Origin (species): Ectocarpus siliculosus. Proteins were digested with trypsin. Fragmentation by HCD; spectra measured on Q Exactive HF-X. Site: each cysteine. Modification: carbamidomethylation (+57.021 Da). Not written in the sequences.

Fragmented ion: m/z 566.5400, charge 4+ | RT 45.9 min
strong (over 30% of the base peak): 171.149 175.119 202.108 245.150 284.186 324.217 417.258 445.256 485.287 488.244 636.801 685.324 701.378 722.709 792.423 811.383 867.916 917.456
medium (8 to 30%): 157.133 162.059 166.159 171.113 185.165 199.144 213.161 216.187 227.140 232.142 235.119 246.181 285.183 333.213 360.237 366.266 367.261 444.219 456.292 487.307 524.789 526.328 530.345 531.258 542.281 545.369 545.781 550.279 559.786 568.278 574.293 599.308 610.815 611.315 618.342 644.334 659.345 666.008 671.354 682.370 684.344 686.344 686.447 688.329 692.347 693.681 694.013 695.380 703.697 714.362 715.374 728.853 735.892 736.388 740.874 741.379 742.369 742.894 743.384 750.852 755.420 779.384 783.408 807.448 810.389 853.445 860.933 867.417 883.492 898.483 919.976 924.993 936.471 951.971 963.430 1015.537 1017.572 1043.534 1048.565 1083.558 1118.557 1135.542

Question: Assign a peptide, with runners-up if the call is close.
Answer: ALNDRNVPYHFEYNLGKGR
Chance of being right: 0.99
Other contenders: -

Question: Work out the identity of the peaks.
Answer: y1 at 175.119 | y2 at 232.142 | y3 at 360.237 | y4 at 417.258 | y5 at 530.345 | y7 at 807.448 | y9 at 1083.558 | y9^2 at 542.281 | y10^2 at 610.815 | y11^2 at 692.347 | y12^2 at 740.874 | y17^3 at 693.681 | b6 at 684.344 | b7 at 783.408 | b9 at 1043.534 | b12^2 at 728.853 | b13^2 at 810.389 | b14^2 at 867.417 | a2 at 157.133 | a7 at 755.420 | a9 at 1015.537 | y10^2 M+1 at 611.315 | y17^3 M+1 at 694.013 | y12^2 M+1 at 741.379 | b14^2 M+1 at 867.916

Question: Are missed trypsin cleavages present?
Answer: 2 missed: after R5 and K17.

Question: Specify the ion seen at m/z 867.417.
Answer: The ion observed at m/z 867.417 is b14^2. It represents the first 14 residues (ALNDRNVPYHFEYN), charge 2+.